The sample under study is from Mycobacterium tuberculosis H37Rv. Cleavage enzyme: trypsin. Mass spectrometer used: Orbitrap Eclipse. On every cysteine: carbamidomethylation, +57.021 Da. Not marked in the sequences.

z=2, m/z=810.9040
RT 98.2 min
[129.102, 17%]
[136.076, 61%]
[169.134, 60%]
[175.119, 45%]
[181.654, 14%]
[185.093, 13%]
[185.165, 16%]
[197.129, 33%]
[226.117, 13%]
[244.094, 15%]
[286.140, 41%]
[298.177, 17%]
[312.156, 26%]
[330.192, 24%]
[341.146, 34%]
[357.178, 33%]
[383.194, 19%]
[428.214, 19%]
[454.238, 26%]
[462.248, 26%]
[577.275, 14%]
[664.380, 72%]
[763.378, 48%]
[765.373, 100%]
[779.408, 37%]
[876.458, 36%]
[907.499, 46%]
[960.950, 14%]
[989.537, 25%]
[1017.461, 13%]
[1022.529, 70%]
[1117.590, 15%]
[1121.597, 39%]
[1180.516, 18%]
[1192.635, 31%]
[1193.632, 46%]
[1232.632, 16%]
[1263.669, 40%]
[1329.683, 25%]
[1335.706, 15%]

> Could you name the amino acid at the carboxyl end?
R = arginine.

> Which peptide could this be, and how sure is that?
GAYPDQLISVDTWR
Match probability: 99%
Also possible: none found

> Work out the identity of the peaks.
136.076 -> imm(Y); 175.119 -> y1; 341.146 -> internal PDQ; 462.248 -> y3; 577.275 -> y4; 763.378 -> y6; 876.458 -> y7; 989.537 -> y8; 1117.590 -> y9; 1232.632 -> y10; 1329.683 -> y11
Further peaks fit a co-eluting peptide: GDLAAAVDKDGTAFLR (2+), giving 286.140 -> b3; 357.178 -> b4; 428.214 -> b5; 664.380 -> y6; 779.408 -> y7; 907.499 -> y8; 1022.529 -> y9; 1121.597 -> y10; 1192.635 -> y11; 1263.669 -> y12